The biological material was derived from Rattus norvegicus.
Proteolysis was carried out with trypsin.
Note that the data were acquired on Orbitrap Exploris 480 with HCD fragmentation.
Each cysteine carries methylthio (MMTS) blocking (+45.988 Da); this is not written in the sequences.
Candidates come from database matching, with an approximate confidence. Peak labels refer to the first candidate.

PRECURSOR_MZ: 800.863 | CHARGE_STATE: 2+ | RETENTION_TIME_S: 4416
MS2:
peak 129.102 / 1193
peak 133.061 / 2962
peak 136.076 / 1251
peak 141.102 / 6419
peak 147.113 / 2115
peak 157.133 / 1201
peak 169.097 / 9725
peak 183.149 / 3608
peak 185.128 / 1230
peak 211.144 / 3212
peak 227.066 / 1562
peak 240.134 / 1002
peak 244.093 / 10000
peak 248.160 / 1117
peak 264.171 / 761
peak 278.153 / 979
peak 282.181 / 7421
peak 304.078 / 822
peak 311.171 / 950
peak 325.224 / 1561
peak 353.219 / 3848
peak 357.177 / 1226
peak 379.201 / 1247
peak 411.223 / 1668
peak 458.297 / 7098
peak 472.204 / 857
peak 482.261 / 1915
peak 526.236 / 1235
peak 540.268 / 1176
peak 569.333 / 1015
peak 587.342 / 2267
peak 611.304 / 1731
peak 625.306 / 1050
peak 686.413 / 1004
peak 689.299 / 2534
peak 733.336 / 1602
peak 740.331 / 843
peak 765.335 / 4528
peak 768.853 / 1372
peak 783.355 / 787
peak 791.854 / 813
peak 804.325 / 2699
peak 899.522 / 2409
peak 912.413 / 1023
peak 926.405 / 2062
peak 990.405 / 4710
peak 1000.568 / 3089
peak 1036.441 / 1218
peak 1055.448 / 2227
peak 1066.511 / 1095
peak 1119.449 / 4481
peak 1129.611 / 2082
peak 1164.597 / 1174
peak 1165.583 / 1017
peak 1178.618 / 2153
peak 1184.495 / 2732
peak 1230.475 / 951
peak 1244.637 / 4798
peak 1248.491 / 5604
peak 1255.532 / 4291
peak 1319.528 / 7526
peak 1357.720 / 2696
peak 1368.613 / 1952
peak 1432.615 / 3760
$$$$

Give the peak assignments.
147.113: y1 +K
278.153: y2 +M
379.201: y3 +T
526.236: y4 +M(+15.99)
689.299: y5 +Y
804.325: y6 +D
990.405: y7 +W
1119.449: y8 +E
1248.491: y9 +E
1319.528: y10 +A
1432.615: y11 +L
765.335: y12 2+ +P
169.097: b2 +AP
282.181: b3 +L
353.219: b4 +A
482.261: b5 +E
611.304: b6 +E
912.413: b8 +WD
129.102: y1-H2O
625.306: y5-CH4SO
740.331: y6-CH4SO
926.405: y7-CH4SO
1055.448: y8-CH4SO
1184.495: y9-CH4SO
1230.475: y9-H2O
1255.532: y10-CH4SO
1368.613: y11-CH4SO
733.336: y12-CH4SO 2+
264.171: b3-H2O
141.102: a2
325.224: a4
768.853: p-CH4SO 2+
791.854: p-H2O 2+
157.133: LA-CO internal
183.149: PL-CO internal
185.128: LA internal
211.144: PL internal
411.223: PLAE internal
540.268: PLAEE internal
136.076: Imm-Y

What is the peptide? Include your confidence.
{"APLAEEWDYM(+15.99)TMK": "very likely, 90%"}

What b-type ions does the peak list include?
b2, b3, b4, b5, b6 and b8.

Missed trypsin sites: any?
None present.

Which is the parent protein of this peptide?
Amine oxidase [flavin-containing] B (Maob, P19643), residues 137 to 149.

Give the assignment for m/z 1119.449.
You are looking at y8 at m/z 1119.449, which corresponds to the last 8 residues (EWDYMTMK), charge 1+.